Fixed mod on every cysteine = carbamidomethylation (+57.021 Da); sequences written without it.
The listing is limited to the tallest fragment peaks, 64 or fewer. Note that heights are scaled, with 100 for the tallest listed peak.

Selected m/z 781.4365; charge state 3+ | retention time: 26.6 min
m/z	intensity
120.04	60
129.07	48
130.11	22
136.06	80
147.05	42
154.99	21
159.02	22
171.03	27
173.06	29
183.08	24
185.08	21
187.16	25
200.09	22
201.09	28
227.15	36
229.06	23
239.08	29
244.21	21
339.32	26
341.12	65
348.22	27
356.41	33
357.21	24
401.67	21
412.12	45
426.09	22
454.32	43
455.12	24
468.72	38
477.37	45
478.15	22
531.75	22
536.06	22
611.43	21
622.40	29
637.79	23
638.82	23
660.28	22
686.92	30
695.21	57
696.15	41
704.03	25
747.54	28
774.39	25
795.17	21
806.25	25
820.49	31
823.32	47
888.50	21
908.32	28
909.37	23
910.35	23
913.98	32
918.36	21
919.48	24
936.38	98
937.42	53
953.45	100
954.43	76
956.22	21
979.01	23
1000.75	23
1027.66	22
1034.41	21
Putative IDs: {"VRPNNNQLPENLPQLQNLIK": "high"}
Modified residues: none
Formula: C102H172N32O31
Precursor error: +0.4 ppm
Matched intensity: 40%
Bond coverage: 8 of 19
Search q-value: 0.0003
Protein: Protein SDA1 homolog (Mys45A, Q7KKH3)
Organism: Drosophila melanogaster
Neutral mass: 2341.288 Da
Peak labels:
mz,ion
953.45,y8
936.38,b8
954.43,y8+i
695.21,b6
937.42,b8+i
129.07,y1-H2O or b2²⁺
823.32,b7
477.37,y8²⁺
412.12,b7²⁺
147.05,y1
468.72,b8²⁺
239.08,b2-NH3
348.22,b6²⁺
704.03,y12²⁺
806.25,b7-NH3
187.16,y3²⁺
638.82,b11²⁺
918.36,b8-H2O
244.21,y4²⁺

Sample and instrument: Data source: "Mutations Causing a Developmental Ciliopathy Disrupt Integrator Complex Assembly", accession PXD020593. Species listed for the study: Drosophila melanogaster and Homo sapiens. Digestion enzyme: trypsin. Run on Orbitrap Fusion. Fragment m/z values are accurate only to about 0.5.